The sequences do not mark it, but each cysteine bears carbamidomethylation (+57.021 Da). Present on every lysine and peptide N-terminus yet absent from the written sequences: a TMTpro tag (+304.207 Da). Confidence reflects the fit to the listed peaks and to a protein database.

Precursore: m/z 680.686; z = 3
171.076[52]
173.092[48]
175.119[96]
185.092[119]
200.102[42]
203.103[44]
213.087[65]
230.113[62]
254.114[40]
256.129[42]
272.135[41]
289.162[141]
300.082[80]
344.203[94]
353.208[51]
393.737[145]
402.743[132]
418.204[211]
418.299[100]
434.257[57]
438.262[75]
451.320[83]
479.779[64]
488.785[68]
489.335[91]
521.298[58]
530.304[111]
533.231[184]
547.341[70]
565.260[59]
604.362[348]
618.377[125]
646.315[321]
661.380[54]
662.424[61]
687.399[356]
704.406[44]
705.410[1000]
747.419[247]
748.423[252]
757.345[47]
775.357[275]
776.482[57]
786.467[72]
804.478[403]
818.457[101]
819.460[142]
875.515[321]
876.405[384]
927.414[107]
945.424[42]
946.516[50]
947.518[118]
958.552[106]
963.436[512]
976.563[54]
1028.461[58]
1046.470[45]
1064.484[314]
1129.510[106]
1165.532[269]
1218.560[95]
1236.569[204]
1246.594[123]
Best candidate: LADTVATTSTELDENR - 99%
Modified residues: only the fixed ones
Calculated monoisotopic mass: 2039.0343 Da
Matched intensity: 67%
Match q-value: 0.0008
Protein: DmX-like protein 2 (Dmxl2, Q8BPN8)
Residues: 1536-1551
Protein's organism: Mus musculus
Cleavage: one end was not made by the enzyme
Order not shown by the fragments: none
Peaks accounted for:
  705.410 b4+
  963.436 y8+
  804.478 b5+
  876.405 y7+
  687.399 b4-H2O+
  604.362 b3+
  646.315 y5+
  875.515 b6+
  1064.484 y9+
  775.357 y6+
  1165.532 y10+
  418.204 y3+
  1236.569 y11+
  533.231 y4+
  289.162 y2+
  185.092 internal TT-H2O
  958.552 b7-H2O+
  418.299 b1+
  175.119 y1+
  1218.560 y11-H2O+
  489.335 b2+
  786.467 b5-H2O+
  776.482 a5+
  976.563 b7+
  173.092 internal AT
  757.345 y6-H2O+
  1046.470 y9-H2O+
  203.103 internal TT
  945.424 y8-H2O+
  272.135 y2-NH3+

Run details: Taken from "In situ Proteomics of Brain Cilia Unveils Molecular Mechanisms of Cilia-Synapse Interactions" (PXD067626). The sample analysed here came from Mus musculus. Experimental condition: extract: streptavidin-enriched biotinylated proteins; fraction: fraction 1. Digestion enzyme: trypsin. MS2 fragmentation method: HCD.